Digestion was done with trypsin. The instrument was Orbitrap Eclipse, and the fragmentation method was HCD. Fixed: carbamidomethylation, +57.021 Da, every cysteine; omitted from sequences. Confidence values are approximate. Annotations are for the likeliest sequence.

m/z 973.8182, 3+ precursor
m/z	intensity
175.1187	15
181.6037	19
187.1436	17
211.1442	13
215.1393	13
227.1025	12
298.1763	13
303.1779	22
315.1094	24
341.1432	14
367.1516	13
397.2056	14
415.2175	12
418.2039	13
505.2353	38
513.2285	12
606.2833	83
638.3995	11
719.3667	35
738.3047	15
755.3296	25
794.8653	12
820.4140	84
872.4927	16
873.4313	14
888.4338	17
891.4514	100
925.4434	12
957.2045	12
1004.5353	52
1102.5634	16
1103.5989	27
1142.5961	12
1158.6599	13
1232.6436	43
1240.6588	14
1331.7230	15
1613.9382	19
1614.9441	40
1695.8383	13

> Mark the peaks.
175.12	y1 +R
303.18	y3 +AG
418.20	y4 +D
505.24	y5 +S
606.28	y6 +T
719.37	y7 +L
820.41	y8 +T
891.45	y9 +A
1004.54	y10 +L
1103.60	y11 +V
1232.64	y12 +E
1331.72	y13 +V
755.33	b7
925.44	b9 +GL
738.30	b7-NH3
187.14	internal TL-CO
215.14	internal TL
227.10	internal PE
341.14	internal NPE

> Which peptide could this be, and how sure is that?
SNPENNVGLM(+15.99)TLSNTVEVLATLTSDAGR - 0.99

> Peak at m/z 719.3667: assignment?
That peak, m/z 719.3667, is y7: the last 7 residues (LTSDAGR), charge 1+.

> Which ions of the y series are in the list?
y1, y3, y4, y5, y6, y7, y8, y9, y10, y11, y12 and y13.

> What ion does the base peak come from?
The annotation at m/z 891.4514 is y9, which stands for the last 9 residues (ATLTSDAGR), charge 1+.

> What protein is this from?
26S proteasome non-ATPase regulatory subunit 4 (Rpn10, P55035), residues 43 to 70.